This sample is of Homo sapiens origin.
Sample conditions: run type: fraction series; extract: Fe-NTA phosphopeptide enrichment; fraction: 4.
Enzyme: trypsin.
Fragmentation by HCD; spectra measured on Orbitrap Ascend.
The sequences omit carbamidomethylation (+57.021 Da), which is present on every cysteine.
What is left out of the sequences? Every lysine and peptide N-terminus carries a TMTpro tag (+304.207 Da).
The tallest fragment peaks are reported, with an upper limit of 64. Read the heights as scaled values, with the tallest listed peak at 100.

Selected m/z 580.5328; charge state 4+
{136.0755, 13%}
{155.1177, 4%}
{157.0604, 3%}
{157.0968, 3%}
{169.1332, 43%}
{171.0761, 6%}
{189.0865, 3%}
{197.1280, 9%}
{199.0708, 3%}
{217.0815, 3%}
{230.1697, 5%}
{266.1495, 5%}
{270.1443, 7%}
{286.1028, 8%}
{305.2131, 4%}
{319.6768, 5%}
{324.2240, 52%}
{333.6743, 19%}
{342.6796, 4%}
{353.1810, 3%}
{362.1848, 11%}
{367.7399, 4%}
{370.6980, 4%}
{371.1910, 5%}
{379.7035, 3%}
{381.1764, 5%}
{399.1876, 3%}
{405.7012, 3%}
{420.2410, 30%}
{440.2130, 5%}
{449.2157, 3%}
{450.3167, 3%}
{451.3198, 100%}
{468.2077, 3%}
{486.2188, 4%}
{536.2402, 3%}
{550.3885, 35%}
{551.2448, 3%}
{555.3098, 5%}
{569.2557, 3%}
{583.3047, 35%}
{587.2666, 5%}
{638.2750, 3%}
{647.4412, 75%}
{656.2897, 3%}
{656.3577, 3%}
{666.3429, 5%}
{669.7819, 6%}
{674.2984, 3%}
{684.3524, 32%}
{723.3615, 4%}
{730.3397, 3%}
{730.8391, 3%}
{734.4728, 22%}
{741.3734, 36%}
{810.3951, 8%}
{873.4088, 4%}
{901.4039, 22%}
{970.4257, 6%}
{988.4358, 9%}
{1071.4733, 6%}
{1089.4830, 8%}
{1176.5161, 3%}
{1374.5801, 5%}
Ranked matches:
* DYTGCSTSES[Phospho]LSPVK, probability 0.80
* DYTGCSTS[Phospho]ESLSPVK, probability 0.10
The peaks do not settle the modification site.
Protein match: Myelin protein zero-like protein 1 (MPZL1, O95297)
Location: 199-213
Ion assignments, taking the likeliest candidate:
451.3198 → y1
647.4412 → y3
324.2240 → y3^2
169.1332 → internal-PV-CO
741.3734 → b4
550.3885 → y2
583.3047 → b2
684.3524 → b3
420.2410 → b1
901.4039 → b5
734.4728 → y4
136.0755 → immonium Y
197.1280 → internal-PV
988.4358 → b6
1089.4830 → b7
970.4257 → b6-H2O
171.0761 → internal-ST-H2O
1071.4733 → b7-H2O
666.3429 → y9^2
1374.5801 → b10-H3PO4
555.3098 → a2
873.4088 → a5
305.2131 → cleaved tag
723.3615 → b4-H2O
367.7399 → y4^2
199.0708 → internal-SE-H2O
217.0815 → internal-SE
1176.5161 → b8
189.0865 → internal-ST
656.3577 → a3